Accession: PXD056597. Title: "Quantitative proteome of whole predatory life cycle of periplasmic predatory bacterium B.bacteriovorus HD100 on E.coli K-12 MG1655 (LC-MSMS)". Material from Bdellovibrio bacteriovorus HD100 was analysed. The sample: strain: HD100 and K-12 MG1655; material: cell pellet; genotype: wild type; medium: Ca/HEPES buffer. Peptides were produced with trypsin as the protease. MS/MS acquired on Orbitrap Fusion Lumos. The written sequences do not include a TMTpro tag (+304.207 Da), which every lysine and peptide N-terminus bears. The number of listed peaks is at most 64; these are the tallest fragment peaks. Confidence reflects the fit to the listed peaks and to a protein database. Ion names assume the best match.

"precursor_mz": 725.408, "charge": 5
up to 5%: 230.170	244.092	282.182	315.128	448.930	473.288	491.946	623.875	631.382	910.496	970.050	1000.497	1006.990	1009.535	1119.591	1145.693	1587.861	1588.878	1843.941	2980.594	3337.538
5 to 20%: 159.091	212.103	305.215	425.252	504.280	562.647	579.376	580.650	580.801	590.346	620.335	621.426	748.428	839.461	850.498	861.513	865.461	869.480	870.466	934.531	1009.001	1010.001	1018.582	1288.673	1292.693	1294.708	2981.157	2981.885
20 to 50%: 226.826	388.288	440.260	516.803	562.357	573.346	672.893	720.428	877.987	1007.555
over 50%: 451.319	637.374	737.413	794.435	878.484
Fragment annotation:
* 794.435 = b11^2+
* 737.413 = b10^2+
* 637.374 = b8^2+
* 451.319 = y1
* 878.484 = b13^2+
* 672.893 = b9^2+
* 877.987 = y9^2+
* 1007.555 = y6
* 720.428 = y7^2+
* 562.357 = y2-NH3
* 573.346 = b7^2+
* 516.803 = b6^2+
* 934.531 = y10^2+
* 748.428 = internal WEK
* 305.215 = cleaved tag
* 579.376 = y2
* 504.280 = y6^2+
* 159.091 = imm(W)
* 1018.582 = y12^2+
* 839.461 = y4
* 861.513 = internal IWEK
* 869.480 = b13-H2O^2+
* 212.103 = internal NP
* 244.092 = internal EN
* 282.182 = internal PAI
* 315.128 = internal AEN
* 970.050 = y11^2+
* 1588.878 = b11 isotope
* 473.288 = b5^2+
* 910.496 = y5
* 1587.861 = b11
* 1145.693 = b7
Rank 1: RLEEISIQAENPAIWEKPAEMQK 0.99
Mods: only the fixed ones; Backbone bonds with an ion: 16 of 22; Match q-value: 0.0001; Protein match: Peptide chain release factor 2 (prfB, A0A1Z3N9J7); Species: Bdellovibrio bacteriovorus